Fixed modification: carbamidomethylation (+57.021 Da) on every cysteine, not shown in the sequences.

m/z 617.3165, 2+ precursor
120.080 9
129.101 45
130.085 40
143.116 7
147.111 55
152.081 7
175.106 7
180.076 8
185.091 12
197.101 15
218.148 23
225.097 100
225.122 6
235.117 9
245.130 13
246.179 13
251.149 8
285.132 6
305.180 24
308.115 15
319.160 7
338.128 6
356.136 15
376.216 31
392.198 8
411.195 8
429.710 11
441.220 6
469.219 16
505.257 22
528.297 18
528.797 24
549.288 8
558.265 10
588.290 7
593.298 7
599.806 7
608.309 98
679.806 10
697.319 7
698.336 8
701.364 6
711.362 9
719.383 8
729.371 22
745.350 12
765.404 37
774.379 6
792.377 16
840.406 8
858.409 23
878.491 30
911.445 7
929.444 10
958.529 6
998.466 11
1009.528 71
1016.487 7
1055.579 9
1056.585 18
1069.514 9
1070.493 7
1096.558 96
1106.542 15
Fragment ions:
147.111	y(1)
218.148	y(2)
305.180	y(3)
376.216	y(4)
505.257	y(5)
765.404	y(7)
878.491	y(8)
1009.528	y(9)
1096.558	y(10)
225.097	b(2)
356.136	b(3)
469.219	b(4)
729.371	b(6)
858.409	b(7)
429.710	b(7)^2
929.444	b(8)
1016.487	b(9)
129.101	y(1)-H2O
130.085	y(1)-NH3
338.128	b(3)-H2O
711.362	b(6)-H2O
840.406	b(7)-H2O
911.445	b(8)-H2O
998.466	b(9)-H2O
1069.514	b(10)-H2O
197.101	a(2)
608.309	parent-H2O^2
245.130	int. ML
392.198	int. MLF
120.080	F immonium
Peptide: HSMLFIEASAK
How sure: near certain, 99%
Competing matches: none
Modified residues: none
Calculated mass: 1232.6223 Da
Mass error: -3.2 ppm
Share of listed intensity explained: 73%
Cleavages seen: 9 of 10
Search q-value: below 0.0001
Source protein: Ras-related protein Rab-18 (RAB18, Q9NP72)
Observed mass: 1232.618 Da

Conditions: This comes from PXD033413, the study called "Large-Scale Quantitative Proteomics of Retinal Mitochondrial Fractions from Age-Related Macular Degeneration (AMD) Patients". The sample is from Homo sapiens. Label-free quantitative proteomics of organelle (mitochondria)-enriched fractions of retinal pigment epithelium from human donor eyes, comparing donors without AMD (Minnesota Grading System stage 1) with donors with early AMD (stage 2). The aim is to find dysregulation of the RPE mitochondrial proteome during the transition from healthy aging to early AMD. Sample details: material: retinal pigment epithelium, organelle-enriched fraction; clinical group: no AMD (Minnesota Grading System stage 1). Proteolysis: trypsin. MS used: Orbitrap Fusion Lumos.